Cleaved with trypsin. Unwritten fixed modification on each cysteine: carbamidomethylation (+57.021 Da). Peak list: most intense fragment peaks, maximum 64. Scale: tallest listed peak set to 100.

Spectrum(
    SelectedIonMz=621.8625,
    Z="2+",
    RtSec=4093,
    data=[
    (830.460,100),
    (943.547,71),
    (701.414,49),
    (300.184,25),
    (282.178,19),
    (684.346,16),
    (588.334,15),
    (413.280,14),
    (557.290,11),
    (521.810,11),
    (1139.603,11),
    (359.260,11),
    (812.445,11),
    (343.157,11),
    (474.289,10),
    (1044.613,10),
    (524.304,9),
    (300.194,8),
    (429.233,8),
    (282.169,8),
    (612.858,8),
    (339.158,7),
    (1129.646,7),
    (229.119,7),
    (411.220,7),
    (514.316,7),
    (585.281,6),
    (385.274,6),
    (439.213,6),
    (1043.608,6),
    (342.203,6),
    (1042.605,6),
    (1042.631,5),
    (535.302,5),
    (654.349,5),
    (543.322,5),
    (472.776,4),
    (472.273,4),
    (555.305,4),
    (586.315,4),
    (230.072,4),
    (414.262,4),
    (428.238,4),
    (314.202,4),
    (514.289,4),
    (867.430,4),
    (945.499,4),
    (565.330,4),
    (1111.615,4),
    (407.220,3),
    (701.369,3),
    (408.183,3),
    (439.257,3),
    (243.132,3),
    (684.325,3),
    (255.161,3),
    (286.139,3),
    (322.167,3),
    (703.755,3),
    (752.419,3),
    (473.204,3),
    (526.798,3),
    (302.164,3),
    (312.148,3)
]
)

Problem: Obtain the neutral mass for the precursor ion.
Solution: Subtract 1.00728 from the m/z and multiply the result by 2: 1241.710 Da.

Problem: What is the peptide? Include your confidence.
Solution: LSVLELNDLVK (confidence 99%)

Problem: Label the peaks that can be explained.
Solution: [(359.26, "y_3"), (474.29, "y_4"), (588.33, "y_5"), (701.41, "y_6"), (830.46, "y_7"), (943.55, "y_8"), (472.27, "y_8++"), (1042.61, "y_9"), (521.81, "y_9++"), (1129.65, "y_10"), (565.33, "y_10++"), (300.19, "b_3"), (413.28, "b_4"), (342.20, "y_6-H2O++"), (812.45, "y_7-H2O"), (407.22, "y_7-NH3++"), (1111.62, "y_10-H2O"), (282.18, "b_3-H2O"), (524.30, "b_5-H2O"), (752.42, "b_7-NH3"), (867.43, "b_8-NH3"), (612.86, "parent-H2O++"), (229.12, "DL internal"), (243.13, "LE internal"), (429.23, "SVLE internal"), (472.78, "y_8++ 13C"), (1043.61, "y_9 13C")]

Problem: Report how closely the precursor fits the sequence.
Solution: A theoretical m/z of 621.8688 puts the error at -10.2 ppm.

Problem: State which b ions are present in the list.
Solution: b3 and b4.

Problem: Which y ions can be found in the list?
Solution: y3, y4, y5, y6, y7, y8, y9 and y10.

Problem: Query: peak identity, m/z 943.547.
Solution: Identity of m/z 943.547: y_8 - the last 8 residues (LELNDLVK), charge 1+.